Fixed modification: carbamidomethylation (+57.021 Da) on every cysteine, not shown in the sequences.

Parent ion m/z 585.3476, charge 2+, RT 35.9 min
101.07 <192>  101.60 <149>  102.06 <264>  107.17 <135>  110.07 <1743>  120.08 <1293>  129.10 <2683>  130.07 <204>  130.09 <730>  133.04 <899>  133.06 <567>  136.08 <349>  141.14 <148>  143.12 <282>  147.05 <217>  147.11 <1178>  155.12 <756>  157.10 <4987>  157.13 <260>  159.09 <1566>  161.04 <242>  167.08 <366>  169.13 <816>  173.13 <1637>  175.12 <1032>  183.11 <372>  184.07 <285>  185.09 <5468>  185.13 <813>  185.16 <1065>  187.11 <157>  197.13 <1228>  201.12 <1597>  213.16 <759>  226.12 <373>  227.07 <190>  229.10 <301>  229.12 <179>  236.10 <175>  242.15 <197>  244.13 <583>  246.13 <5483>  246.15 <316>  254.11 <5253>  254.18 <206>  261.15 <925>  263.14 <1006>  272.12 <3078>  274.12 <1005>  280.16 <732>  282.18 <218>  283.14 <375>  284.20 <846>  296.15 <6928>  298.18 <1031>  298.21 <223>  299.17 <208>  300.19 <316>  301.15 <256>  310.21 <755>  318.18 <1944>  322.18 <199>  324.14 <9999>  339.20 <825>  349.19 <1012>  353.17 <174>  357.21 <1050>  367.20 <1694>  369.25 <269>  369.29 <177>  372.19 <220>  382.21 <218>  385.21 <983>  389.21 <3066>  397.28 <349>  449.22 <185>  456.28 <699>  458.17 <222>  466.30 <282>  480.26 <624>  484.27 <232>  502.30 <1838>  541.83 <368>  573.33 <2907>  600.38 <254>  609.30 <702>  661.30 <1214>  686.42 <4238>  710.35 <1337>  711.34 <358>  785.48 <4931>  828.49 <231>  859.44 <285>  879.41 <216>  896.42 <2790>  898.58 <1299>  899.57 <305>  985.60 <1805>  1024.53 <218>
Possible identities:
1) SPSIVIALAGNK	99%
Elemental formula: C52H92N14O16
Monoisotopic mass: 1168.6816 Da
Intensity explained: 53%
Bond coverage: 11 of 11
Taxon: Homo sapiens
Observed mass: 1168.681 Da
Ion assignments:
mz,ion
129.10,y1-H2O
130.09,y1-NH3
147.11,y1
157.10,a2
157.13,int IA-CO
167.08,b2-H2O
173.13,int SI-CO
183.11,int SI-H2O
185.09,b2
185.13,int IA
185.16,int IV-CO
201.12,int SI
213.16,int IV
242.15,int LAG
244.13,a3
254.11,b3-H2O
261.15,y2
272.12,b3
280.16,int PSI-H2O
282.18,int SIV-H2O
284.20,int VIA
298.18,int PSI
298.21,int IAL
300.19,int SIV
301.15,y3-NH3
318.18,y3
357.21,a4
367.20,b4-H2O
369.25,int IALA
372.19,y4-NH3
385.21,b4
389.21,y4
397.28,int IVIA
502.30,y5
541.83,y11 2+
573.33,y6
686.42,y7
785.48,y8
985.60,y10
Likely interfering peptide: CIWTESAFR, charge 2, m/z 585.27; its peaks: y1 175.12, b2 274.12, y4 480.26, y5 609.30, y6 710.35, y7 896.42

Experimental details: The sample was taken from Homo sapiens. Experimental condition: run type: fraction series; strain: MHCC97H; material: cells; health: hepatocellular carcinoma; method: Q Exactive, data-dependent LC-MS/MS. Fragmentation technique: HCD.